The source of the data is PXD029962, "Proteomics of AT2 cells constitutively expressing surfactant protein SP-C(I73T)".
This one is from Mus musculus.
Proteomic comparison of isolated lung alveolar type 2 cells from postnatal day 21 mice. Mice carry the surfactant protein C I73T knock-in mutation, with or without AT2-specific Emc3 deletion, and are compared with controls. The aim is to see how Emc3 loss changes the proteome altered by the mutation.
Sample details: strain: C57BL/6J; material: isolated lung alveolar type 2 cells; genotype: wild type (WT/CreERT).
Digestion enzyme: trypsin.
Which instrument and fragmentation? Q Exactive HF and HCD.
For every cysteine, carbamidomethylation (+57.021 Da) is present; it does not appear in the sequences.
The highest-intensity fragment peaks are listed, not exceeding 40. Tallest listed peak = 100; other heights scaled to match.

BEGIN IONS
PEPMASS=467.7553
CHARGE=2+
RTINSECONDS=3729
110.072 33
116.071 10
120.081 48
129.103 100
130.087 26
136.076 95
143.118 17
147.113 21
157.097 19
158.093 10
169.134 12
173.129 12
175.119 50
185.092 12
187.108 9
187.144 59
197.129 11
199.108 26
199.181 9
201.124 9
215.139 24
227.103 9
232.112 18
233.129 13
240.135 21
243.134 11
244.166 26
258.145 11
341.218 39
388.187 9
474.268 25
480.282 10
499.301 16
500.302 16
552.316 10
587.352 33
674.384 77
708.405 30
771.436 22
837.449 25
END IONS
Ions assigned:
  175.119 y1+ +R
  474.268 y4+ +GLE
  587.352 y5+ +L
  674.384 y6+ +S
  771.436 y7+ +P
  158.093 y1-NH3+
  233.129 a2+
  240.135 internal-SLG-H2O
  258.145 internal-SLG
  136.076 Y immonium
Peptide call: YPSLGLER (confidence 0.99)
Modifications: none | Chemical formula: C42H67N11O13 | Calculated monoisotopic mass: 933.4920 Da | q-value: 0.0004 | Protein match: Heterochromatin protein 1-binding protein 3 (Hp1bp3, Q3TEA8) | Residues: 193-200 | Protein's organism: Mus musculus | Precursor neutral mass: 933.496 Da